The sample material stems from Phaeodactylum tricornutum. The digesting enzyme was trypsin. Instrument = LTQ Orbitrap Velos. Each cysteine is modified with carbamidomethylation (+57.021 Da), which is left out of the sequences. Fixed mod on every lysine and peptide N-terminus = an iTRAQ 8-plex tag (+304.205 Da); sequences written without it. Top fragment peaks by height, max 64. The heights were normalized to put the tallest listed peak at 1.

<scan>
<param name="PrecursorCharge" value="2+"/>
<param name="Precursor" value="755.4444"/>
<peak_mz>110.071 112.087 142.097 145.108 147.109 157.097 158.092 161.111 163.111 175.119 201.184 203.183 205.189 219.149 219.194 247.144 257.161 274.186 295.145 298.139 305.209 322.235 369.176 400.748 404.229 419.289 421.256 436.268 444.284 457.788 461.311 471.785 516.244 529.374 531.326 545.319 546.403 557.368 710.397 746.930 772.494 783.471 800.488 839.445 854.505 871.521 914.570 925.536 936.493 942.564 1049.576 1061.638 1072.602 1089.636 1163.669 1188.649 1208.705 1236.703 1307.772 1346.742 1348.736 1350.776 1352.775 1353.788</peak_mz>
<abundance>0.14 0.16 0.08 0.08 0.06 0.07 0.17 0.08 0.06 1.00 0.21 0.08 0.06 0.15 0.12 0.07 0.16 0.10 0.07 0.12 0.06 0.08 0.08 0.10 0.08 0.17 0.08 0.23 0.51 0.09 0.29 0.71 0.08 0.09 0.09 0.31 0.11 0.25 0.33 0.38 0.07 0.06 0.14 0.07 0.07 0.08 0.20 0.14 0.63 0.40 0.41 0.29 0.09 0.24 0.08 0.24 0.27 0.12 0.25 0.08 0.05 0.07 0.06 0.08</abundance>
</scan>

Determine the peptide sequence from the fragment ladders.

A precursor at m/z 755.4444 with charge 2+ means a neutral mass of 1508.874 Da.

From a start of water plus a proton (19.018), the y ions read from the C-terminal end:
y1 175.119: +156.101 = R
y2 274.186: +99.067 = V
y3 421.256: +147.070 = F
y? 710.397: +289.141 = a stretch that the mass alone does not identify
y? 839.445: +129.048 = E
y? 936.493: +97.048 = P
y? 1049.576: +113.083 = L/I
Step from the final y ion to the whole peptide (MH+): 460.31 = R with the terminal +304.21

Take a proton (1.007) as the start and read the b series from the N-terminus:
b1 461.311: +460.304 = R with the terminal +304.21
b? 800.488: +339.177 = a stretch that the mass alone does not identify
b? 871.521: +71.033 = A
b? 942.564: +71.043 = A
b? 1089.636: +147.072 = F
b? 1236.703: +147.067 = F
The whole peptide (MH+ - H2O) lies 255.17 above the last b ion, matching a gap that fits R + V (order open)

Sequence matched: RLPEAAFFVR (theoretical mass 1508.877 Da). Caveat: nothing in these steps tells L from I.

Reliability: near certain
Peak labels:
- 112.087: Imm-R-NH3
- 158.092: y1-NH3
- 175.119: y1
- 219.149: int(FV-CO)
- 247.144: int(FV)
- 257.161: y2-NH3
- 274.186: y2
- 295.145: int(FF)
- 298.139: int(PEA)
- 369.176: int(PEAA)
- 404.229: y3-NH3
- 421.256: y3
- 436.268: b5^2+
- 461.311: b1
- 471.785: b6^2+
- 516.244: int(PEAAF)
- 545.319: b7^2+
- 546.403: a2
- 557.368: b2-NH3
- 710.397: y6
- 746.930: parent-NH3^2+
- 772.494: a4
- 783.471: b4-NH3
- 800.488: b4
- 839.445: y7
- 854.505: b5-NH3
- 871.521: b5
- 914.570: a6
- 925.536: b6-NH3
- 936.493: y8
- 942.564: b6
- 1049.576: y9
- 1061.638: a7
- 1072.602: b7-NH3
- 1089.636: b7
- 1208.705: a8
- 1236.703: b8